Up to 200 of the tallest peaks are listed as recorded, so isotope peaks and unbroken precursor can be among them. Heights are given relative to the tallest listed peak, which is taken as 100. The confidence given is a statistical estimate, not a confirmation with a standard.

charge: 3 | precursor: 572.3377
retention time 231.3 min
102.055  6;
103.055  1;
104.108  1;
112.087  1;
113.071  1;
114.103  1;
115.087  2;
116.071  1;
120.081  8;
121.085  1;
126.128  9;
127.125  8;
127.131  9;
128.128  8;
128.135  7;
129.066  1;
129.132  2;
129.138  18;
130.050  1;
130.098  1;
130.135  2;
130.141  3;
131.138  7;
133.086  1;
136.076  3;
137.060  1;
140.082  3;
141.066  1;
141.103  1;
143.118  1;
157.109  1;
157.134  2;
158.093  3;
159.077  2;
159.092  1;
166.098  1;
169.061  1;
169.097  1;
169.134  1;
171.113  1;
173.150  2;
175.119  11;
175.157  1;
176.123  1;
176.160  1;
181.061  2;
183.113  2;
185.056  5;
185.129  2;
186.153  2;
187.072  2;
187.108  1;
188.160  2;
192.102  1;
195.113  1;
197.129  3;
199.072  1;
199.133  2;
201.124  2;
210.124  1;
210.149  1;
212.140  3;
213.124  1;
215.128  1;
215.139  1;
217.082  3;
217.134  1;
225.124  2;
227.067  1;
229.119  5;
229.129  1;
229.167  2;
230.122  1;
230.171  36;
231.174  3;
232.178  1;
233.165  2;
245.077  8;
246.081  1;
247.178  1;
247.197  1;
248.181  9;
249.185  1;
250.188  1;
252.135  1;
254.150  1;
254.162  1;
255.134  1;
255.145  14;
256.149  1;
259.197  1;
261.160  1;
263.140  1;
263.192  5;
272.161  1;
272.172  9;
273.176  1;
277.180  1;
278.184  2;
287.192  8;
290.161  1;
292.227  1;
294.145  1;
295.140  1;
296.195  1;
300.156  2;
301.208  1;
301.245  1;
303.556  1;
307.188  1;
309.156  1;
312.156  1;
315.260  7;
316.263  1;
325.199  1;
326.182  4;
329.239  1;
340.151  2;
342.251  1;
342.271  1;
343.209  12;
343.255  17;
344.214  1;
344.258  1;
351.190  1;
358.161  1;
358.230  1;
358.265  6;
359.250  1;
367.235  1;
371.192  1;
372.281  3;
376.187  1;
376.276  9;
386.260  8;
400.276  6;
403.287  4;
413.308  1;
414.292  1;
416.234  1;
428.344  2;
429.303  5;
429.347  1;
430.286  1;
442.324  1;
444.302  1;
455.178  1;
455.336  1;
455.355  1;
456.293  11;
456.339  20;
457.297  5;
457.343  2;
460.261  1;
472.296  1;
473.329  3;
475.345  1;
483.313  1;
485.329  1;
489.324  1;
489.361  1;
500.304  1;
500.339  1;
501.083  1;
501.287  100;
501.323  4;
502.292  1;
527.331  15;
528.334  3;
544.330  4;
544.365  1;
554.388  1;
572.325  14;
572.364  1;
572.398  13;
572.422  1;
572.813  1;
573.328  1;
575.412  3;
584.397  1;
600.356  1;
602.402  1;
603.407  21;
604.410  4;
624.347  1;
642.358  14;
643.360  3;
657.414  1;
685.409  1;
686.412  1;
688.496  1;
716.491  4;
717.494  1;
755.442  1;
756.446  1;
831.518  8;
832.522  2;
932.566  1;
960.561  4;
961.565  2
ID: [TMT6plex]-IIFIDEIDAIAPR
Reliability: 99%
Mods: a TMT 6/10/11-plex tag on the N-terminus | Chemical formula: C77[13C]4H132N17[15N]O22 | Calculated mass: 1713.9868 Da | Mass error: +2.6 ppm | Explained intensity: 52% | Backbone bonds with an ion: 12 of 12 | Precursor neutral mass: 1713.991 Da | Peptide ends: one end was not made by the enzyme | Order taken from the database: none
Assigned peaks:
ion	m/z
imm. E	102.055
imm. R-NH3	112.087
imm. F	120.081
imm. F M+1	121.085
reporter	126.128
reporter	127.125
reporter	127.131
reporter	128.128
reporter	128.135
reporter	129.132
reporter	129.138
reporter	130.135
reporter	130.141
reporter	131.138
y1-H2O	157.109
y1-NH3	158.093
y1	175.119
y1 M+1	176.123
whole tag	230.171
whole tag M+1	231.174
whole tag M+2	232.178
y2-H2O	254.162
y2-NH3	255.145
y2-NH3 M+1	256.149
y2	272.172
y2 M+1	273.176
int IDA	300.156
a1	315.260
a1 M+1	316.263
y3-H2O	325.199
y3-NH3	326.182
int IDE-H2O	340.151
y3	343.209
b1	343.255
y3 M+1	344.214
b1 M+1	344.258
int IDE	358.161
int DAIA	371.192
int FID	376.187
a2	428.344
a2 M+1	429.347
y4	456.293
b2	456.339
y4 M+1	457.297
b2 M+1	457.343
y5	527.331
y5 M+1	528.334
a3	575.412
b3	603.407
b3 M+1	604.410
y6-H2O	624.347
y6	642.358
y6 M+1	643.360
a4	688.496
b4	716.491
b4 M+1	717.494
y7	755.442
y7 M+1	756.446
b5	831.518
b5 M+1	832.522
a6	932.566
b6	960.561
b6 M+1	961.565

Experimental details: Sample source (organism): Emiliania huxleyi. Cells sonicated in SDS buffer, FASP/on-filter tryptic digest, TMT labelling, C18 desalting; nanoLC (EASY-nLC 1000, C18, 4 h gradient) on Q Exactive HF. Proteolysis: trypsin. For these measurements the instrument was Q Exactive HF and fragmentation was done by HCD.